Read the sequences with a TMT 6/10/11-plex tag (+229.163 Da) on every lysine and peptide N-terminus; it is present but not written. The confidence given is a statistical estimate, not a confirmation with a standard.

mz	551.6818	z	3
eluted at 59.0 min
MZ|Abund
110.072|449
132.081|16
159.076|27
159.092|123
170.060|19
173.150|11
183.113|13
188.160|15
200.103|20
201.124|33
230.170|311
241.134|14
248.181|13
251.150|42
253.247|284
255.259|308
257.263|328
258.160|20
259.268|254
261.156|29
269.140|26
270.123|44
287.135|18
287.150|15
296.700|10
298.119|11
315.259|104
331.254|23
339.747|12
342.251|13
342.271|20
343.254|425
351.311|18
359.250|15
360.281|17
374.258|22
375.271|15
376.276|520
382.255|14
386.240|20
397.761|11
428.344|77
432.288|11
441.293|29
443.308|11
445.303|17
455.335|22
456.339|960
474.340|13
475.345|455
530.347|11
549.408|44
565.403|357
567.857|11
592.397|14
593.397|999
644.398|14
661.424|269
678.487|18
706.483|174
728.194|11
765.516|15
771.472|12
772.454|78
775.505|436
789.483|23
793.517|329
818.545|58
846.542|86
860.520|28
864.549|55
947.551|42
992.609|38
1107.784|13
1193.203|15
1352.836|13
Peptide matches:
1. LLHLSAQWVK (0.99)
Cleavages seen: 9 of 9 | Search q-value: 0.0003 | Residues the ladder does not order: none
Annotated peaks:
* 593.397 = b3
* 456.339 = b2
* 376.276 = y1
* 475.345 = y2
* 110.072 = immonium H
* 775.505 = b5-H2O
* 343.254 = b1
* 565.403 = a3
* 793.517 = b5
* 230.170 = intact tag
* 661.424 = y3
* 706.483 = b4
* 159.092 = immonium W
* 315.259 = a1
* 846.542 = b6-H2O
* 772.454 = y4-NH3
* 428.344 = a2
* 864.549 = b6
* 947.551 = y6
* 251.150 = int(LH)
* 992.609 = b7
* 201.124 = int(LS)
* 860.520 = y5
* 159.076 = int(SA)
* 789.483 = y4
* 200.103 = int(AQ)
* 678.487 = a4
* 287.135 = int(SAQ)
* 359.250 = y1-NH3
* 765.516 = a5
* 644.398 = y3-NH3
* 183.113 = int(LS-H2O)
* 771.472 = y4-H2O

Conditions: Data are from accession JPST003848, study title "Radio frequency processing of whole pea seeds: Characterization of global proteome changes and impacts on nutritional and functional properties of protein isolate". Sample organism: Lathyrus oleraceus subsp. oleraceus. The sample: material: seed protein isolate. enzyme=trypsin. What were the spectra measured on? Q Exactive.